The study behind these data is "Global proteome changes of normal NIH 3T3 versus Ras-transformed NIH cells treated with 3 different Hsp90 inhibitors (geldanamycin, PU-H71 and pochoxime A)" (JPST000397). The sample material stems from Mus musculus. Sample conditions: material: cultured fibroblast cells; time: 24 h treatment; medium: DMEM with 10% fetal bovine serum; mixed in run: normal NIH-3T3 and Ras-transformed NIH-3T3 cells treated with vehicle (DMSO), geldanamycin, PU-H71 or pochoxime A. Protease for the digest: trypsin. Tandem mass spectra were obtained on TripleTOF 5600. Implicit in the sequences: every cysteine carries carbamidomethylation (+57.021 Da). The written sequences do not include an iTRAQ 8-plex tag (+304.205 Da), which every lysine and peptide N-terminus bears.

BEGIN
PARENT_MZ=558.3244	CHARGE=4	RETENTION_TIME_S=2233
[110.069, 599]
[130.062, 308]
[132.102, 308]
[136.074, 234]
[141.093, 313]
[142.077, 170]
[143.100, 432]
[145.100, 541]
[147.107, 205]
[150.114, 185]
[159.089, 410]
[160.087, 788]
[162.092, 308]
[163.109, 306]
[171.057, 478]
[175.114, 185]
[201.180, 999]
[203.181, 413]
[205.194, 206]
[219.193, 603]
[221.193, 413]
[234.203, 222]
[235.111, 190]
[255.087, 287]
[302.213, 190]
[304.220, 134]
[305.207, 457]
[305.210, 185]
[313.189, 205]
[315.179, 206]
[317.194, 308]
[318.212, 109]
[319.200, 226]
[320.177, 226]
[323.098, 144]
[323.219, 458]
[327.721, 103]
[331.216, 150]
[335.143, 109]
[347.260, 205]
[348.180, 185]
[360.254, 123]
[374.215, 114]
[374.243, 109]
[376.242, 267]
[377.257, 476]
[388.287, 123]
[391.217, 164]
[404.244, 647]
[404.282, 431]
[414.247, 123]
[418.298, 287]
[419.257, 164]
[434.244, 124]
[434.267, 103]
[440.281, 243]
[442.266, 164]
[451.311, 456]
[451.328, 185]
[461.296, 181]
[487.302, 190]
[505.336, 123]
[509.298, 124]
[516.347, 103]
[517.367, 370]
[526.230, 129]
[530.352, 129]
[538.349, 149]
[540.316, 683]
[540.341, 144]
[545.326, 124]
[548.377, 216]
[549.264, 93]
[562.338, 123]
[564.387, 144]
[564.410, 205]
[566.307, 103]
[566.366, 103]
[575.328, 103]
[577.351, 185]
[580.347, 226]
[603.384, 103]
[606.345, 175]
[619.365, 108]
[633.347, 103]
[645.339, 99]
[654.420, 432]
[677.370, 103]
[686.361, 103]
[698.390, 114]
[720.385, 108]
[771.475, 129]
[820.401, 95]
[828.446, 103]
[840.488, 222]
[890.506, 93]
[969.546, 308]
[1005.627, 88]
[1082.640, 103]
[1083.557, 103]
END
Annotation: 451.31 = y1+ +K | 564.41 = y2+ +L | 404.28 = b1+ +V | 517.37 = b2+ +I | 654.42 = b3+ +H | 327.72 = b3++ | 840.49 = b4+ +W | 969.55 = b5+ +E | 1082.64 = b6+ +L | 606.35 = b7++ +E | 720.39 = b9++ +NN | 890.51 = b12++ +QVL | 110.07 = imm. H | 159.09 = imm. W
Proposed sequence: VIHWELENNQVLK (prob. 0.99)
Modified residues: only the fixed ones; Chemical formula: C88[13C]14H164N26[15N]2O27; Calculated monoisotopic mass: 2229.2731 Da; Share of listed intensity explained: 17%; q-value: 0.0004; Observed mass: 2229.268 Da; Order not fixed by the main ion series: Q10-V11